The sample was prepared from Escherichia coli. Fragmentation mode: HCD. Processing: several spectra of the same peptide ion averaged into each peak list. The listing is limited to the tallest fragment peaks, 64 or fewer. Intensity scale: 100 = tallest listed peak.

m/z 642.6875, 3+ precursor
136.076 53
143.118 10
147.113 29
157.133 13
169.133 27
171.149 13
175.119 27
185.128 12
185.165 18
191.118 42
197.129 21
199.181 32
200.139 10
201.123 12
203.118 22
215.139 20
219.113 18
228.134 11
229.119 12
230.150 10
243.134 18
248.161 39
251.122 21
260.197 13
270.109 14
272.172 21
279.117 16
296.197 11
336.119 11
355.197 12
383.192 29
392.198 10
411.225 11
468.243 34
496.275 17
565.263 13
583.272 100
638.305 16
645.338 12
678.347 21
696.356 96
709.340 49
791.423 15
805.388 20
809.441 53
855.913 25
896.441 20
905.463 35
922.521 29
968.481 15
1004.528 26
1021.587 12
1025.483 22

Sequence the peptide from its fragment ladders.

The uncharged mass of the precursor at m/z 642.6875 (3+) is 1925.041 Da.

y series, C-terminal end first, starting from the mass of water plus a proton (19.018):
y1 147.113: +128.095 = K
y2 248.161: +101.048 = T
y3 411.225: +163.064 = Y
y4 468.243: +57.018 = G
y5 583.272: +115.029 = possibly D
y6 696.356: +113.084 = L/I
y7 809.441: +113.085 = L/I
y8 922.521: +113.080 = L/I
y9 1021.587: +99.066 = V
From the last y ion to the whole peptide (MH+): 904.46 = an unread stretch

b ladder as read from the N-terminus, with a proton (1.007) as the base:
b2 279.117: +278.110 = a gap that could be D + Y, or F + M
b3 392.198: +113.081 = L/I
b5 638.305: +246.107 = a gap that could be M(+15.99) + V
b6 709.340: +71.035 = A
b8 905.463: +196.123 = a gap that could be P + V
b9 1004.528: +99.065 = V

So far the sequence reads {278.110}L{246.107}A{196.123}VLLL{115.029}GYTK, with masses in place of the unread parts. Mass does not tell L from I, so L stands for either.

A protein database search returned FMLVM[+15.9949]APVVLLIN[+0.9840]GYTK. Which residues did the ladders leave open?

FM accounts for the 278.110 gap (calc. 278.109).
VM[+15.9949] accounts for the 246.107 gap (calc. 246.104).
PV accounts for the 196.123 gap (calc. 196.121).
N[+0.9840] accounts for the 115.029 gap (calc. 115.027).
Calculated mass 1925.041 Da; observed 1925.041 Da.

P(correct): 0.99
Labelled peaks: 147.113: y1, 248.161: y2, 411.225: y3, 468.243: y4, 583.272: y5, 696.356: y6, 809.441: y7, 922.521: y8, 1021.587: y9, 279.117: b2, 392.198: b3, 638.305: b5, 709.340: b6, 905.463: b8, 1004.528: b9, 230.150: y2-18, 565.263: y5-18, 678.347: y6-18, 791.423: y7-18, 645.338: b6-64, 251.122: a2, 169.133: internal-PV-28, 197.129: internal-PV, 201.123: internal-IN[+0.9840]-28, 229.119: internal-IN[+0.9840], 296.197: internal-PVV, 336.119: internal-N[+0.9840]GY, 136.076: imm Y